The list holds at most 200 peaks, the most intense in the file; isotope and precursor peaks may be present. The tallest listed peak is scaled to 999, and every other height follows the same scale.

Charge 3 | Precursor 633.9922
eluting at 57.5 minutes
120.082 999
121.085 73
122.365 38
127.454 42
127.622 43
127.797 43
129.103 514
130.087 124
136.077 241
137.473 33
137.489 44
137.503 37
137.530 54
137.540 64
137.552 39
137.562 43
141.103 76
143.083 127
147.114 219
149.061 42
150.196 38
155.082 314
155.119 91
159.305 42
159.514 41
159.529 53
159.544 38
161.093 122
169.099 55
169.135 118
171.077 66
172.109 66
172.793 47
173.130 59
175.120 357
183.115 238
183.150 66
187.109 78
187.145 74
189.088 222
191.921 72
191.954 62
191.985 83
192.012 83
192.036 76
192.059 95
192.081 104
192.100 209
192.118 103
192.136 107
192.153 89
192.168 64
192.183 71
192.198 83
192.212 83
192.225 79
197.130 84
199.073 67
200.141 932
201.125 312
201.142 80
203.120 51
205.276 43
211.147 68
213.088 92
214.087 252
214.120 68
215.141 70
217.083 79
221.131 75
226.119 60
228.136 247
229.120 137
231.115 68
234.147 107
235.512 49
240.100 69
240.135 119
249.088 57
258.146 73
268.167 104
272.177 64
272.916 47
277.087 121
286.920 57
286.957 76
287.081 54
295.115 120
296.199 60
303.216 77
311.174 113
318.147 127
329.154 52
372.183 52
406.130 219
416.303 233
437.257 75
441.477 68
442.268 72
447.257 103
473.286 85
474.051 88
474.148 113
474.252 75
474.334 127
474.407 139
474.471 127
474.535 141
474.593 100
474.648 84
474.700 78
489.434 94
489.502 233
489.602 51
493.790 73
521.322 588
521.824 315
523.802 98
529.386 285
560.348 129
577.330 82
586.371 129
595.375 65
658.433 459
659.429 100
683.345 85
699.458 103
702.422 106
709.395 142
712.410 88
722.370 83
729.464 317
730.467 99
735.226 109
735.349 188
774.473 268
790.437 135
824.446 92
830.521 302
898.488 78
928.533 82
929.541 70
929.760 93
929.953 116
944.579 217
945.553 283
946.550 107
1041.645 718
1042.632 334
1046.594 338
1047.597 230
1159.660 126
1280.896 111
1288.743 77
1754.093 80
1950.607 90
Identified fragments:
y1 +K 147.11
y2 +R 303.22
y3 +I 416.30
y4 +I 529.39
y5 +E 658.43
y6 +A 729.46
y7 +T 830.52
y8 +D 945.55
y9 +T 1046.59
y9 2+ 523.80
y10 +L 1159.66
y11 +E 1288.74
y12 2+ +E 709.40
b2 +ST 189.09
y1-H2O 129.10
y1-NH3 130.09
y3-NH3 2+ 200.14
y8-NH3 928.53
b2-H2O 171.08
b3-H2O 318.15
a2 161.09
int. EEL 372.18
int. M[+15.9949]EE 406.13
Imm-F 120.08
Imm-F isotope 121.09
y6 isotope 730.47
y8-NH3 isotope 929.54
y8 isotope 946.55
y9 isotope 1047.60
Possible sequences:
  STFM[+15.9949]EELTDTAEIIRK | 0.99
Monoisotopic mass: 1898.9295 Da | Intensity explained: 34% | Protein: DNA mismatch repair protein Msh3 (MSH3, P20585) | Precursor neutral mass: 1898.955 Da | Order not shown by the fragments: S1-T2, F3-M4

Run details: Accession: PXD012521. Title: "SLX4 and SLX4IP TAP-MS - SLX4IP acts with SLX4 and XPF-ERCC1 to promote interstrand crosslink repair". The sample was obtained from Homo sapiens. Sample details: strain: HEK293T; material: cells; treatment: untreated; extract: tandem affinity purification (streptavidin and S-protein beads). The digest was prepared with trypsin. Instrument and fragmentation method: Q Exactive, HCD.